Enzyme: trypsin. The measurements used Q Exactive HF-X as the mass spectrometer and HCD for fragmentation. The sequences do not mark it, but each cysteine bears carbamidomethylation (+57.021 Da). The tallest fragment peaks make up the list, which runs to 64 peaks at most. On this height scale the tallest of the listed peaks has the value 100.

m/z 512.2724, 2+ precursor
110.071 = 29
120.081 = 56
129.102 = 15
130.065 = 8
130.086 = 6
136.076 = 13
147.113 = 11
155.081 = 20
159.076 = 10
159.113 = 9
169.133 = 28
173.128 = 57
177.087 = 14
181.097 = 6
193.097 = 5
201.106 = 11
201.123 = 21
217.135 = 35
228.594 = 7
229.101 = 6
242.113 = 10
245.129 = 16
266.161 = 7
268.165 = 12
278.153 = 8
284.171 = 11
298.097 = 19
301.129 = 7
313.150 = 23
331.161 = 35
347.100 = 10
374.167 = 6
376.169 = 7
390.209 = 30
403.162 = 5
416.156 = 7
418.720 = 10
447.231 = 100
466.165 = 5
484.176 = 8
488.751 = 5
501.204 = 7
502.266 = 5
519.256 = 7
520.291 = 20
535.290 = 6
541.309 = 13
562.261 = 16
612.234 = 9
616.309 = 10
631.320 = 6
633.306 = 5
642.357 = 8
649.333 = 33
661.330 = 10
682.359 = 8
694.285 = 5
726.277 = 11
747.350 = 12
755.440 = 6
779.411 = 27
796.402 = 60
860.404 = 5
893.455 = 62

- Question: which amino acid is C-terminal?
  Lysine (K)

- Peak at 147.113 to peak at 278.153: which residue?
  Difference 131.040, in line with methionine (M) (residue mass 131.040).

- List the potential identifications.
  - LMPFEKMK - high

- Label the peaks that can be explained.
  120.081 (immonium F) | 129.102 (y1-H2O) | 130.086 (y1-NH3) | 147.113 (y1) | 217.135 (a2) | 245.129 (b2) | 278.153 (y2) | 390.209 (y6++) | 535.290 (y4) | 682.359 (y5) | 779.411 (y6) | 860.404 (b7-NH3)
Probably mixed in: HCWQNFVDYHK, 3+, precursor 511.89. Ions: 284.171 (y2) | 298.097 (b2) | 447.231 (y3) | 484.176 (b3) | 562.261 (y4) | 612.234 (b4) | 661.330 (y5) | 726.277 (b5)